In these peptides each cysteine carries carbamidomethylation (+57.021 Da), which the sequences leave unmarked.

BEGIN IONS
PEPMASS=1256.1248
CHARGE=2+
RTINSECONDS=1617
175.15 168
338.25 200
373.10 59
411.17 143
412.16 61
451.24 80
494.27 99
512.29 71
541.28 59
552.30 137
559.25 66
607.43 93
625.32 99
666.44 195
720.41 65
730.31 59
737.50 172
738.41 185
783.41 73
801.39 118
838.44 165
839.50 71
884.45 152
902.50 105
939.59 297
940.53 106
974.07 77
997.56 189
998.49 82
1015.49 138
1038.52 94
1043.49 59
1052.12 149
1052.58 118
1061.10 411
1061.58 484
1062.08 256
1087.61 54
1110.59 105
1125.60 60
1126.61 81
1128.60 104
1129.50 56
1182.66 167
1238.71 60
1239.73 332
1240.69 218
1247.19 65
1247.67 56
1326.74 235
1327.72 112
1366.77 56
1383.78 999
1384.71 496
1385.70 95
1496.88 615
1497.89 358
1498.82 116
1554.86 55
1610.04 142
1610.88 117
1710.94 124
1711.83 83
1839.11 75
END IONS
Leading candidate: SSSEPAGGGATILGSGGSVTTANTIYR
Est. probability: 99%
Mods: none
Theoretical neutral mass: 2510.2249 Da
Precursor error: +4.0 ppm
Explained intensity: 78%
Bond coverage: 19 of 26
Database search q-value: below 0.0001
Protein's organism: Nitrosopumilus maritimus
Order taken from the database: S1-E4, P5-A6, G17-S18, Y26-R27
Explained peaks: 1383.78 y14; 1496.88 y15; 1384.71 y14 isotope; 1061.10 y23²⁺; 1497.89 y15 isotope; 1239.73 y12; 939.59 y8; 1326.74 y13; 1240.69 y12 isotope; 338.25 y2; 666.44 y5; 997.56 b12-H2O; 737.50 y6; 175.15 b2 or y1; 1182.66 y11; 838.44 y7; 884.45 b11-H2O; 1052.12 y23-H2O²⁺; 1610.04 y16; 1015.49 b12; 552.30 y4; 1710.94 y17; 801.39 b10; 1610.88 y16 isotope; 1327.72 y13 isotope; 940.53 y8 isotope; 1110.59 b13-H2O; 902.50 b11; 1128.60 b13; 1038.52 y9; 1711.83 y17 isotope; 998.49 b12-H2O isotope; 451.24 y3; 1839.11 y19; 783.41 b10-H2O; 839.50 y7 isotope; 559.25 b6; 720.41 y6-NH3; 1247.19 parent-H2O²⁺; 373.10 b4-H2O; 730.31 b9; 541.28 b6-H2O; 1129.50 b13 isotope; 1366.77 y14-NH3; 1554.86 b19-H2O

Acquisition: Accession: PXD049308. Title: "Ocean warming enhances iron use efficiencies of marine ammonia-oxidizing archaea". The origin of the sample is Nitrosopumilus maritimus SCM1. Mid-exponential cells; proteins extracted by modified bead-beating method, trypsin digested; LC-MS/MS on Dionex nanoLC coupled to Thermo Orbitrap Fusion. The proteins were cleaved with trypsin. The data come from Orbitrap Fusion. The fragment scans are low resolution (about ±0.5 m/z).